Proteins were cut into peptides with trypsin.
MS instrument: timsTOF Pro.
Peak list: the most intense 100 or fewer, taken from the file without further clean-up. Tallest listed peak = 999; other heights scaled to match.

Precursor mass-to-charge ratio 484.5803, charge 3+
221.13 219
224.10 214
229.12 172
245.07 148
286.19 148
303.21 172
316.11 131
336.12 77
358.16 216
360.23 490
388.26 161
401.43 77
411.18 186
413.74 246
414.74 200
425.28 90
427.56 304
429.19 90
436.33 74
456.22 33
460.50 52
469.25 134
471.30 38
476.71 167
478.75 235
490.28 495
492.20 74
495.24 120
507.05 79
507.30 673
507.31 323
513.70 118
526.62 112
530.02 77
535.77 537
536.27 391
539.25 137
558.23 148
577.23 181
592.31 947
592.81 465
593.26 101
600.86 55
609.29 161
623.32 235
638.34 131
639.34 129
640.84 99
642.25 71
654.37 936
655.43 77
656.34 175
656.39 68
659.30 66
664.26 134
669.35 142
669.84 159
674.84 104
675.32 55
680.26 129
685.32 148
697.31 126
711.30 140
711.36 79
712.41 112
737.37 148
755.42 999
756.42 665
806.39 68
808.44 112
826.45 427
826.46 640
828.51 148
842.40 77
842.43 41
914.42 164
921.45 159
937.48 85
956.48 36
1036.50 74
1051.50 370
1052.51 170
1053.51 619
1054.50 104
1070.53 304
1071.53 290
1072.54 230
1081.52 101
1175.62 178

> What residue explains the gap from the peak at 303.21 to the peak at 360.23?
Peak-to-peak difference 57.02; matches glycine (G), residue mass 57.02.

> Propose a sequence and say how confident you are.
NGPLDEATFFGKR
Match confidence: 99%

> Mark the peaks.
303.21 y2, 360.23 y3, 507.30 y4, 654.37 y5, 755.42 y6, 826.46 y7, 413.74 y7²⁺, 1070.53 y9, 535.77 y9²⁺, 592.31 y10²⁺, 640.84 y11²⁺, 427.56 y11³⁺, 669.35 y12²⁺, 697.31 b7, 286.19 y2-NH3, 490.28 y4-NH3, 808.44 y7-H2O, 937.48 y8-H2O, 469.25 y8-H2O²⁺, 1053.51 y9-NH3, 229.12 int LD, 316.11 int DEA, 358.16 int LDE, 669.84 y12²⁺ M+1, 756.42 y6 M+1, 1071.53 y9 M+1, 1072.54 y9 M+2